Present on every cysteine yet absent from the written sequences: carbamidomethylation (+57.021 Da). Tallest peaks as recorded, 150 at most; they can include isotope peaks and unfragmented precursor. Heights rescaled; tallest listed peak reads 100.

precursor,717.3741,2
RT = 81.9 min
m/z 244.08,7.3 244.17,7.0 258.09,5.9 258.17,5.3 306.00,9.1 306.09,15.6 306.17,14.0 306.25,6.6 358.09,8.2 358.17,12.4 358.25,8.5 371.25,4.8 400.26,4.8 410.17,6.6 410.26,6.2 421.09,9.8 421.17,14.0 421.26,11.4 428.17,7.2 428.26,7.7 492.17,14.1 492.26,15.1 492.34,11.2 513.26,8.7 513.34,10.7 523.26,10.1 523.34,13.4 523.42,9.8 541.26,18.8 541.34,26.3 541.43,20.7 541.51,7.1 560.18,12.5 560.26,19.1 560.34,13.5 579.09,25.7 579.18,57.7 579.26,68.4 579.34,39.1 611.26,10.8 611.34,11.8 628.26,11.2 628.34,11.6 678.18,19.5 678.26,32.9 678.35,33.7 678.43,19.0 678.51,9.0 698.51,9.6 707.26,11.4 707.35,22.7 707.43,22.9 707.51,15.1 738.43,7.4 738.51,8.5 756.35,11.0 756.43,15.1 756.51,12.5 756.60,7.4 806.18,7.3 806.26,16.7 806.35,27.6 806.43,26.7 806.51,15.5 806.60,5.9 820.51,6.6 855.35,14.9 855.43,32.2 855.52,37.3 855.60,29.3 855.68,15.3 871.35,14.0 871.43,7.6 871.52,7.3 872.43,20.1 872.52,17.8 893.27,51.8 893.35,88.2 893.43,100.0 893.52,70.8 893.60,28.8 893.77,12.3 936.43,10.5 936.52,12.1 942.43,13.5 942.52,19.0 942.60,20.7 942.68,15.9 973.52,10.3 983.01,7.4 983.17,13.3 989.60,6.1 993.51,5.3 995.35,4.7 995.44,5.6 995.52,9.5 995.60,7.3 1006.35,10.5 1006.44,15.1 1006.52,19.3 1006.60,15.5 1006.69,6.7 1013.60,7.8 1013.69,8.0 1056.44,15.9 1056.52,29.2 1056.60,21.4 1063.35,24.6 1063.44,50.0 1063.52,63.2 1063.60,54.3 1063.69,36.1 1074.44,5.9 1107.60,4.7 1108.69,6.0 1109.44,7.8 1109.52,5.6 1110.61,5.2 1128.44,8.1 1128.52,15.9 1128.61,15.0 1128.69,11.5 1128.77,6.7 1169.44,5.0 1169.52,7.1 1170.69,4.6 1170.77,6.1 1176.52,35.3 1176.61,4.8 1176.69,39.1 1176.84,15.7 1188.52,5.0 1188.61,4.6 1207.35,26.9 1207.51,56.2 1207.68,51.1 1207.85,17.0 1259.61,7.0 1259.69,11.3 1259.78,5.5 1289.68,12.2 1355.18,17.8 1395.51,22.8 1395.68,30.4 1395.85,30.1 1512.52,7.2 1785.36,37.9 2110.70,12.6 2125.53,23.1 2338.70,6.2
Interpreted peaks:
  893.43 y8
  579.26 y5
  1063.52 y10
  1176.69 y11
  855.52 b9
  678.35 y6
  806.35 y7
  541.34 b6
  942.60 b10
  1006.52 y9
  1128.52 b12
  306.09 y2
  756.43 b8
  492.26 y4
  421.17 y3
  523.34 b6-H2O
  1289.68 y12
  628.34 b7
  1259.69 b13
  513.34 a6
  995.52 b11-H2O
  738.51 b8-H2O
  1013.69 b11
  428.26 b5
  410.17 b5-H2O
  989.60 y9-NH3
  258.09 b3
  371.25 b4
  400.26 a5
Peptide: SGLLGLSQVSADMR (0.99)
Modified residues: none; Calculated mass: 1432.7344 Da; Precursor mass error: -0.5 ppm; Bond coverage: 12 of 13; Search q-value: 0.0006; Source protein: Acetate kinase (ackA, Q6MTX5); Position in protein: 267-280; Peptide ends: one end was not made by the enzyme; Residues whose order the peaks leave open: S1-G2

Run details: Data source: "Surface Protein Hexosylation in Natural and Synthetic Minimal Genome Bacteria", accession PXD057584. The study's record names Mycoplasmoides genitalium G37 and Mycoplasma mycoides subsp. capri str. GM12. Peptides were generated by digestion with trypsin. The mass spectrometer was LTQ Orbitrap Velos Pro. Low-resolution MS/MS; allow 0.5 m/z on fragment masses.